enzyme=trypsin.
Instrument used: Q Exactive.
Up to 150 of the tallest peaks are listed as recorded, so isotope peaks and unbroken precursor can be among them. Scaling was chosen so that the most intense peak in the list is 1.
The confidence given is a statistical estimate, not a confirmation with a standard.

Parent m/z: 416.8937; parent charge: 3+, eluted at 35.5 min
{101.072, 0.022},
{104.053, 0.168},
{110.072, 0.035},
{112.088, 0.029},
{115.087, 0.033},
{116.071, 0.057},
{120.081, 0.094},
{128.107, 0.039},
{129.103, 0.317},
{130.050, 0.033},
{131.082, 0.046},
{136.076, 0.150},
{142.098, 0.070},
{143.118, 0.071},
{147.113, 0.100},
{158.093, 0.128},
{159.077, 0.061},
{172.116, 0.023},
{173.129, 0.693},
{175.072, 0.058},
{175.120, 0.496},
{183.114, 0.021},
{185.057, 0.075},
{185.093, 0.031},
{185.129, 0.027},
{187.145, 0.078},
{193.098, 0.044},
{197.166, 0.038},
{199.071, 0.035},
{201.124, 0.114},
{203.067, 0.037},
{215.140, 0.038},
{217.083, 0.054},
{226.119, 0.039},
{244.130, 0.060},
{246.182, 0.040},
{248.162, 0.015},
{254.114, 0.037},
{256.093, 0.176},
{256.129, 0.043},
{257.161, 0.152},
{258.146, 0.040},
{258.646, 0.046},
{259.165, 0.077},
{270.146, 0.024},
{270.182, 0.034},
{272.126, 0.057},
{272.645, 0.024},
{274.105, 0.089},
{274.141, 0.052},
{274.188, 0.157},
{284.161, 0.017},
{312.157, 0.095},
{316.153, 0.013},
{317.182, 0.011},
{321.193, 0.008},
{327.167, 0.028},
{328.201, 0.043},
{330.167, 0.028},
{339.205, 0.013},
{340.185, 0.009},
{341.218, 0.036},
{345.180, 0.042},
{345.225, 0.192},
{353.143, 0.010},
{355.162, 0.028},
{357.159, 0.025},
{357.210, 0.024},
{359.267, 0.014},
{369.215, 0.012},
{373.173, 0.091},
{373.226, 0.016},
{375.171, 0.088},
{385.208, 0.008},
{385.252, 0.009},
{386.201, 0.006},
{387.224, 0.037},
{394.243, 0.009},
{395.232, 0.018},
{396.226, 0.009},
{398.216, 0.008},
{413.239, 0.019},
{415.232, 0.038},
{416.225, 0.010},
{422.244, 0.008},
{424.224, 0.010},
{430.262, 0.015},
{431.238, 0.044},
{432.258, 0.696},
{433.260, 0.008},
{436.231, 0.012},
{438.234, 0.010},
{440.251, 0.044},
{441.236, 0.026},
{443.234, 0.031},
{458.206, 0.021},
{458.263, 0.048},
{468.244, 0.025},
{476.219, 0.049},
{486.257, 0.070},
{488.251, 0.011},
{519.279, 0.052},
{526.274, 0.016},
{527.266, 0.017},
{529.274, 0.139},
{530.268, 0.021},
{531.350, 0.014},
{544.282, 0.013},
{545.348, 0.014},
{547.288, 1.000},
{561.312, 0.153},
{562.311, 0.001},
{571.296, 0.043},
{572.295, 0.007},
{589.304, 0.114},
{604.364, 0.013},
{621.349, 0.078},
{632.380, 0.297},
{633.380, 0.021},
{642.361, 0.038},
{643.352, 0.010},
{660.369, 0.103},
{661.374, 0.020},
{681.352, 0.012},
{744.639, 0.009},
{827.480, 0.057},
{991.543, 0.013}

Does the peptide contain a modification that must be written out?
No.

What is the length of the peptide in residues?
Number of residues: 11.

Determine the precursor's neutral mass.
1247.659 Da. Working: subtract the proton mass 1.00728 from the m/z, then multiply by 3.

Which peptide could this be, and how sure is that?
* MKDTLIDSAVR (99%)

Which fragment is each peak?
104.053 immonium M, 112.088 immonium R-NH3, 131.082 internal SA-CO, 158.093 y_1-NH3, 159.077 internal SA, 175.072 internal DS-CO, 175.120 y_1, 185.057 internal DS-H2O, 187.145 internal TL-CO, 199.071 internal DT-H2O, 203.067 internal DS, 215.140 internal TL, 217.083 internal DT, 244.130 internal KD, 256.093 internal DSA-H2O, 257.161 y_2-NH3, 258.146 internal SAV, 274.105 internal DSA, 274.188 y_2, 312.157 internal DTL-H2O, 316.153 internal IDS, 327.167 internal KDT-H2O, 328.201 y_3-NH3, 330.167 internal DTL, 345.180 internal KDT, 345.225 y_3, 357.159 b_3-H2O, 373.173 internal DSAV, 375.171 b_3, 415.232 y_4-NH3, 432.258 y_4, 433.260 y_4 13C, 458.206 b_4-H2O, 458.263 internal KDTL, 476.219 b_4, 488.251 b_9++, 529.274 y_5-H2O, 547.288 y_5, 561.312 a_5, 562.311 a_5 13C, 571.296 b_5-H2O, 572.295 b_5-H2O 13C, 589.304 b_5, 642.361 y_6-H2O, 660.369 y_6, 661.374 y_6 13C

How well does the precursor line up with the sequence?
Calc. m/z 416.8921, error +3.9 ppm.

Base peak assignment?
Peak at m/z 547.288, assigned y_5: the last 5 residues (DSAVR), charge 1+.

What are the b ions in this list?
b3, b4, b5 and b9.